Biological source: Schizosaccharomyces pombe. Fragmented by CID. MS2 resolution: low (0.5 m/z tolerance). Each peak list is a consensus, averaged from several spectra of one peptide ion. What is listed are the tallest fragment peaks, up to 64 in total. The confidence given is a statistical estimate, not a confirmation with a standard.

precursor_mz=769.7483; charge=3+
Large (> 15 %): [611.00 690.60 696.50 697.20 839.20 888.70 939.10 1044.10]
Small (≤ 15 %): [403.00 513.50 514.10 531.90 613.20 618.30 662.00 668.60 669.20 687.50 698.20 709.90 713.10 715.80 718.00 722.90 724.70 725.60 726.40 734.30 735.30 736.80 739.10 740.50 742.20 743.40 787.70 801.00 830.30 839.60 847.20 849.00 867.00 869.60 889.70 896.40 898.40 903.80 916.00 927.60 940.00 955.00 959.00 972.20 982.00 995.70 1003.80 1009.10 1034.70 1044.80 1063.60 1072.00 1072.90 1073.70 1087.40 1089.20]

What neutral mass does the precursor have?
That works out to 2306.223 Da: (m/z − 1.00728) × 3.

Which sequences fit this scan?
YGPLTVEVIDPVKDYVQLMK
Posterior probability: 99%

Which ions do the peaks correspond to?
514.10 [b5-H2O]; 611.00 [y10²⁺]; 613.20 [b6-H2O]; 618.30 [y5]; 668.60 [y11²⁺]; 696.50 [y18³⁺]; 697.20 [b13-H2O²⁺]; 724.70 [y12²⁺]; 839.20 [y14²⁺]; 888.70 [y15²⁺]; 896.40 [y7]; 939.10 [y16²⁺]; 959.00 [b17²⁺]; 1044.10 [y18²⁺]; 1072.00 [b19-H2O²⁺]; 1072.90 [y19²⁺]; 1087.40 [b10]

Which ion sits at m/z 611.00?
Peak at m/z 611.00, assigned y10²⁺: the last 10 residues (PVKDYVQLMK), charge 2+.